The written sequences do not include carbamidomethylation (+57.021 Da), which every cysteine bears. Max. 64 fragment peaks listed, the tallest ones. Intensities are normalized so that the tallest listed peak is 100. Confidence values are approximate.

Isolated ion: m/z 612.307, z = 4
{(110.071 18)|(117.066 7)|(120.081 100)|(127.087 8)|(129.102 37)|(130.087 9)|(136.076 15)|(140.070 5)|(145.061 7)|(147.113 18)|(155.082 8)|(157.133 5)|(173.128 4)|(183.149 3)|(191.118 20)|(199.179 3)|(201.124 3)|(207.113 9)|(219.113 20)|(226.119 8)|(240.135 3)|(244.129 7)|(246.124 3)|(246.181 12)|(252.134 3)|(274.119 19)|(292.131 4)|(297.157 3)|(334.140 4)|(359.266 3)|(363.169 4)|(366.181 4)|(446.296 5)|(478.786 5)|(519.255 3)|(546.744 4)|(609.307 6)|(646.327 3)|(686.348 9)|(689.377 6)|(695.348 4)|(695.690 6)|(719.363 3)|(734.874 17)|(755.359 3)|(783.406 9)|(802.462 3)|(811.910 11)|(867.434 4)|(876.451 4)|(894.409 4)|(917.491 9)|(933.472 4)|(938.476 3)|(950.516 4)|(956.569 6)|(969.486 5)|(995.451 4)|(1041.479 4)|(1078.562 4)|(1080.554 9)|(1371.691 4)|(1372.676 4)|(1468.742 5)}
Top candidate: GSFAFADKGPPPGHYDINESLVK
Estimated confidence: 99%
Elemental formula: C112H164N28O34
Calculated monoisotopic mass: 2445.1965 Da
Share of listed intensity explained: 80%
Bond coverage: 18 of 22
Measured neutral mass: 2445.199 Da
Order taken from the database: G1-S2, D7-K8, P12-G13, N18-E19
Peak annotations:
  110.071 Imm-H
  117.066 a2
  120.081 Imm-F
  127.087 internal GP-CO
  129.102 y1-H2O
  130.087 y1-NH3
  136.076 Imm-Y
  145.061 b2
  147.113 y1
  155.082 internal GP
  173.128 internal SL-CO
  191.118 internal FA-CO
  201.124 internal SL
  219.113 internal FA
  244.129 internal DK
  246.181 y2
  252.134 internal GPP
  274.119 b3-H2O
  292.131 b3
  334.140 internal FAD
  359.266 y3
  363.169 b4
  366.181 internal FAF
  446.296 y4
  609.307 y10^2
  646.327 y18^3
  686.348 y12^2
  689.377 y6
  695.348 y19^3
  734.874 y13^2
  783.406 y14^2
  802.462 y7
  811.910 y15^2
  867.434 y16-NH3^2
  917.491 y8
  933.472 y17^2
  1080.554 y9
  1371.691 y12
  1468.742 y13

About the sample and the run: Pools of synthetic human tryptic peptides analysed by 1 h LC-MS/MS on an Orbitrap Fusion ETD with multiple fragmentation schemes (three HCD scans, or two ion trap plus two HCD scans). Sample conditions: run type: standard. Fragmented using HCD. The sample consists of synthetic peptides.